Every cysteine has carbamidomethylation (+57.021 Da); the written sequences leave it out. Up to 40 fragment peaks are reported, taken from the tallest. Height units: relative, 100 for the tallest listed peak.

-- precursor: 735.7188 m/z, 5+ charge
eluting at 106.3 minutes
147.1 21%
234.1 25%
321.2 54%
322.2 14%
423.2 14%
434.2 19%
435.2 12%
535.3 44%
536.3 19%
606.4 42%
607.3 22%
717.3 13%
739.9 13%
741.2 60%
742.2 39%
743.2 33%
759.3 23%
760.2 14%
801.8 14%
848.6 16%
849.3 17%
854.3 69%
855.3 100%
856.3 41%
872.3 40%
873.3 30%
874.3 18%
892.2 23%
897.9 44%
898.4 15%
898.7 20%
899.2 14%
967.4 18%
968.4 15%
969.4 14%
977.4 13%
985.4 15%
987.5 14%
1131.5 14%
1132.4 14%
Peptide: ECCHGDLLECADDRAELAKYMCENQATISSK
Chance of being right: 90%
Other candidates: n/a
Mods: only the fixed ones; Chemical formula: C147H236N44O56S5; Theoretical neutral mass: 3673.5575 Da; Precursor error: +0.0 ppm; Matched intensity: 48%; Measured neutral mass: 3673.558 Da
Explained peaks: 147.1 -> y1, 234.1 -> y2, 321.2 -> y3, 434.2 -> y4, 535.3 -> y5, 536.3 -> y5 13C, 606.4 -> y6, 607.3 -> y6 13C, 717.3 -> y7-NH3, 741.2 -> b6-H2O, 759.3 -> b6, 760.2 -> b6 13C, 854.3 -> b7-H2O or y22³⁺, 872.3 -> b7, 967.4 -> b8-H2O, 977.4 -> y9, 985.4 -> b8

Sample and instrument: Species: Mus musculus. enzyme=trypsin. Fragment tolerance: 0.5 m/z.